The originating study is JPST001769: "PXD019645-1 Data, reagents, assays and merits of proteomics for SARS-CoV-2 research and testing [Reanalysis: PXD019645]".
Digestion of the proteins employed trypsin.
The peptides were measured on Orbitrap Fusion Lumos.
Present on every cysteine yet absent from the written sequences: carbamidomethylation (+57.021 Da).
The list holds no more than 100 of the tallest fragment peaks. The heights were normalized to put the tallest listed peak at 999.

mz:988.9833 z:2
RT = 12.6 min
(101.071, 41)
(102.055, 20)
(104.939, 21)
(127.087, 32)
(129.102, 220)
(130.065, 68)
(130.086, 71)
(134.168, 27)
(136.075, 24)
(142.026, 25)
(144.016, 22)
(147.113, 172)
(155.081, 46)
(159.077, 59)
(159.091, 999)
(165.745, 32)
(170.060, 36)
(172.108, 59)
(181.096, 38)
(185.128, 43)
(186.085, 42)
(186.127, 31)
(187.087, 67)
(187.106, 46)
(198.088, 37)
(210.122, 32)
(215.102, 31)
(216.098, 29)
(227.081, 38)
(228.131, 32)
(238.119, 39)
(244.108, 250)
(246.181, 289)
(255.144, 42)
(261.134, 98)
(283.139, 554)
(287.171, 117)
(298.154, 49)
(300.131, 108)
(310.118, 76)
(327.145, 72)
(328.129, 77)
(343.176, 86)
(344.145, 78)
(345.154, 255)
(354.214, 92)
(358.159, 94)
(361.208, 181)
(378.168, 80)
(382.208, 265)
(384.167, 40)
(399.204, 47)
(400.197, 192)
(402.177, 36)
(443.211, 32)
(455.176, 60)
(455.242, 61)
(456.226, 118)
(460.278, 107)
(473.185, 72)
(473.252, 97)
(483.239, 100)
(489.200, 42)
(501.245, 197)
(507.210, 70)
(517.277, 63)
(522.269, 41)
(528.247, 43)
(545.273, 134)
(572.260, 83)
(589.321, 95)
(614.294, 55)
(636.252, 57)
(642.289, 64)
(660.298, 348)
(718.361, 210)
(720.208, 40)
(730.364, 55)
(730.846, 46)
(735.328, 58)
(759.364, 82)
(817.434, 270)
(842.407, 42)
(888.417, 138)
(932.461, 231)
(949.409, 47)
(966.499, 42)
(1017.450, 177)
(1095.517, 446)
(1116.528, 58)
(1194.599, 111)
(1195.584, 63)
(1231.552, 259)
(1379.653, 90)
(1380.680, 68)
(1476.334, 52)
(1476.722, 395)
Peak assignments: immonium Q = 101.071, immonium E = 102.055, int PG-28 = 127.087, a2 = 129.102, y1-17 = 130.086, immonium Y = 136.075, y1 = 147.113, int PG = 155.081, int GT = 159.077, immonium W = 159.091, int GQ = 186.085, int DV-28 = 187.106, int DV = 215.102, int WG = 244.108, y2 = 246.181, int PGQ = 283.139, int WGT-18 = 327.145, b3 = 343.176, int DVE = 344.145, int WGT = 345.154, int VEE = 358.159, y3 = 361.208, int VYD = 378.168, int PGQV = 382.208, b4 = 400.197, int EVDV = 443.211, y4 = 460.278, int DVEE = 473.185, a5 = 473.252, b5-18 = 483.239, b5 = 501.245, int YDVE = 507.210, int PGQVY = 545.273, y5 = 589.321, int PGQVYD = 660.298, y6 = 718.361, y7 = 817.434, y8 = 932.461, y9 = 1095.517, y10 = 1194.599, y12 = 1379.653, y13 = 1476.722
Proposed peptides:
1. GVWGTPGQVYDVEEVDVK	confident, 98%
Formula: C89H133N21O30
Theoretical neutral mass: 1975.9527 Da
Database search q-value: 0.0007